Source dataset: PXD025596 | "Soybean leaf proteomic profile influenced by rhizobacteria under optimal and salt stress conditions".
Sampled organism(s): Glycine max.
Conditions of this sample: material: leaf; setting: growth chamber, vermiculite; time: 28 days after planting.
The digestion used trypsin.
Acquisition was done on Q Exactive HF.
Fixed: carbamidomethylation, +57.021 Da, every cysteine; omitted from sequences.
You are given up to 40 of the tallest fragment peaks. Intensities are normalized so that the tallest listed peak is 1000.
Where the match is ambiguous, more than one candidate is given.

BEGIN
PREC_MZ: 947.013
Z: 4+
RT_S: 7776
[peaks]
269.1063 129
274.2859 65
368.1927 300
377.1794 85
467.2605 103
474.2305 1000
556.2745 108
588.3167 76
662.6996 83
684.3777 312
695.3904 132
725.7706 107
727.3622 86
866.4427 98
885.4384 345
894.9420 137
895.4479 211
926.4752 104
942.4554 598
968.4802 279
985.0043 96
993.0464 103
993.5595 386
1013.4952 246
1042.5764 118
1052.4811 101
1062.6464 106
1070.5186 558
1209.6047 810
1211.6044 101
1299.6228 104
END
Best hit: GPSSVQPLILKPDITAPGVNVIAAFTQGAGPSNLPSDR
P(correct): 0.90
Competing matches: -
PTMs: none | Elemental formula: C168H274N46O53 | Monoisotopic mass: 3784.0159 Da | Matched intensity: 52% | Bonds covered: 10 of 37 | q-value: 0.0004 | Species: Glycine max | Precursor neutral mass: 3784.023 Da | Order not shown by the fragments: G1-Q6, P7-N20, I22-F25, T26-Q27, P31-L34, S36-R38
Assigned peaks: 368.1927 int PGVN, 377.1794 y3, 467.2605 int PGVNV, 474.2305 y4, 556.2745 b6, 885.4384 y8, 942.4554 y9, 993.0464 b20²⁺, 1013.4952 y10, 1042.5764 b21²⁺, 1070.5186 y11, 1299.6228 y13